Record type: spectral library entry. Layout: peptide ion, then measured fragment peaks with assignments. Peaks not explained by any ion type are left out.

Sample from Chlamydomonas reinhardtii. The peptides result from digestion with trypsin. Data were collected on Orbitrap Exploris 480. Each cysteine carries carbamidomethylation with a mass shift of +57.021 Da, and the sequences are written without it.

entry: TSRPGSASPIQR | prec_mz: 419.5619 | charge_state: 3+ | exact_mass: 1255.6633
#mass,rel_int,Annotation
158.093,542,y1-NH3
175.120,1000,y1
257.161,249,y4^2
303.179,94,y2
416.263,198,y3
513.316,624,y4
568.285,90,b6-H2O
578.317,102,y11^2
586.296,132,b6
600.351,83,y5
629.339,231,a7
657.334,253,b7
716.370,97,a8
744.368,90,b8
END
Confidence: 99%